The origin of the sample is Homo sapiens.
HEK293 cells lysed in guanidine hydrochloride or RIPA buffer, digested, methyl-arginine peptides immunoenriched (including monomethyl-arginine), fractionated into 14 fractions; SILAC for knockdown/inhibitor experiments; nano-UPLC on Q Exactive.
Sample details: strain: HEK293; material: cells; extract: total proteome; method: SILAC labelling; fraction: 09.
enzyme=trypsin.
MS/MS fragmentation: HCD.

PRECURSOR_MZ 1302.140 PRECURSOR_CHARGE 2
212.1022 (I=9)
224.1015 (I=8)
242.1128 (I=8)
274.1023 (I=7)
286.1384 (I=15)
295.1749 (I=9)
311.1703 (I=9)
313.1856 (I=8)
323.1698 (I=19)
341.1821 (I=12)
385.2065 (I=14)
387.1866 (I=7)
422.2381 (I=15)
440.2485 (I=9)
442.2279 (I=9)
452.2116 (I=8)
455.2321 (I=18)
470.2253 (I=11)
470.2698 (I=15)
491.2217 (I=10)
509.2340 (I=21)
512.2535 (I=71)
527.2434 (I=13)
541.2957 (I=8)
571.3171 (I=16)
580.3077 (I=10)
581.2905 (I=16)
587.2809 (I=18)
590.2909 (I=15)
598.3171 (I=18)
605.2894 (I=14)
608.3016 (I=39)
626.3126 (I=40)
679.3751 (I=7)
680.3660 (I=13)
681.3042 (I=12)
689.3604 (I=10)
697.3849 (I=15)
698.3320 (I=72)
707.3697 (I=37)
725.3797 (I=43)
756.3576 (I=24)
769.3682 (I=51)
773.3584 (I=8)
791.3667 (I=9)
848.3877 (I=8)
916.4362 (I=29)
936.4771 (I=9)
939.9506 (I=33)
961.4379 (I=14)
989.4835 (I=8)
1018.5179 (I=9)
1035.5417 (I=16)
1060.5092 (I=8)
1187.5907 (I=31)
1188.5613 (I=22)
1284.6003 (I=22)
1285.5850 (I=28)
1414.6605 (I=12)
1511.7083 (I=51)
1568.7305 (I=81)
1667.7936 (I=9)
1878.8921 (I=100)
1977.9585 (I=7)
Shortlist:
1) GPSVGEVVPNVGPPEGAVTC(cam)ETPTPR | 95%
Modifications: carbamidomethylation on C20; Calculated mass: 2602.2697 Da; Backbone bonds with an ion: 14 of 25; Protein match: RNA polymerase II-associated protein 1 (RPAP1, Q9BWH6); Stretches of unproven order: G1-S3, G5-E6, P9-N10, P14-E15, G16-A17, T19-E21, P23-R26
Fragment ions:
- y(4), 470.27
- y(5) +T, 571.32
- y(8) +TC(cam)E, 961.44
- y(9) +V, 1060.51
- y(11) +GA, 1188.56
- y(13) +PE, 1414.66
- y(14) +P, 1511.71
- y(14)²⁺, 756.36
- y(15) +G, 1568.73
- y(16) +V, 1667.79
- y(18) +PN, 1878.89
- y(18)²⁺, 939.95
- y(19) +V, 1977.96
- y(19)²⁺, 989.48
- b(3) +GPS, 242.11
- b(4) +V, 341.18
- b(6) +GE, 527.24
- b(7) +V, 626.31
- b(8) +V, 725.38
- b(10) +PN, 936.48
- b(11) +V, 1035.54
- b(3)-H2O, 224.10
- b(4)-H2O, 323.17
- b(6)-H2O, 509.23
- b(7)-H2O, 608.30
- b(8)-H2O, 707.37
- b(11)-NH3, 1018.52
- a(4), 313.19
- a(7), 598.32
- a(8), 697.38
- int(PN), 212.10
- int(VGE), 286.14
- int(VPN), 311.17
- int(VGEV), 385.21
- int(PPEGA), 452.21
- int(PSVGE), 470.23